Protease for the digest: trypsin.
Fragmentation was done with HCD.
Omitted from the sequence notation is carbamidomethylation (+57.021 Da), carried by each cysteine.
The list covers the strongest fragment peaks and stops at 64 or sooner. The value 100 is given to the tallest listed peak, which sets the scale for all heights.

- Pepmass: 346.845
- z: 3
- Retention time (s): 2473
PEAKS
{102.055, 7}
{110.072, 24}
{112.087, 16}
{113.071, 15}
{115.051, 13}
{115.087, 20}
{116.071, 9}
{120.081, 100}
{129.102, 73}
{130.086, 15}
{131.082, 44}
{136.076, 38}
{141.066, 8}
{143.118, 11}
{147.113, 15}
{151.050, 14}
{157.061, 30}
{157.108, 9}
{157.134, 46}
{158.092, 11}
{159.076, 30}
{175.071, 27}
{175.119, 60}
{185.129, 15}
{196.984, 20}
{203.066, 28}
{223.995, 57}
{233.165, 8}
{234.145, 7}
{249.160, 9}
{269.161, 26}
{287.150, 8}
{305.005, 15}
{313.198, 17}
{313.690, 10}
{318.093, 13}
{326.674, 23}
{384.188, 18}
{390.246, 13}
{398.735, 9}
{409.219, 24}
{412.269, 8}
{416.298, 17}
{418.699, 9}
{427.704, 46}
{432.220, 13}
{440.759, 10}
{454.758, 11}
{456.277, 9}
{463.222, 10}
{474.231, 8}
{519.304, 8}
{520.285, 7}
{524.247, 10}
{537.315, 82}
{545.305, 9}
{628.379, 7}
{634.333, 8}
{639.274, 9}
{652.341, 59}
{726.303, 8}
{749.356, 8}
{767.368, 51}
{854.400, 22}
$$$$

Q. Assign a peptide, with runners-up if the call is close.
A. {"LASDDFRSK": "99%"}

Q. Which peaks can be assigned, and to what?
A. 120.081 -> imm. F, 537.315 -> y4, 129.102 -> y1-H2O, 652.341 -> y5, 767.368 -> y6, 427.704 -> y7²⁺, 157.134 -> a2, 131.082 -> internal AS-CO, 159.076 -> internal AS, 203.066 -> internal SD, 175.071 -> internal SD-CO, 269.161 -> y4²⁺, 326.674 -> y5²⁺, 854.400 -> y7, 384.188 -> y6²⁺, 112.087 -> imm. R-NH3, 147.113 -> y1, 130.086 -> y1-NH3, 185.129 -> b2, 390.246 -> y3, 318.093 -> internal SDD, 463.222 -> y8²⁺, 418.699 -> y7-H2O²⁺, 634.333 -> y5-H2O, 141.066 -> internal AS-H2O, 749.356 -> y6-H2O, 519.304 -> y4-H2O, 234.145 -> y2, 520.285 -> y4-NH3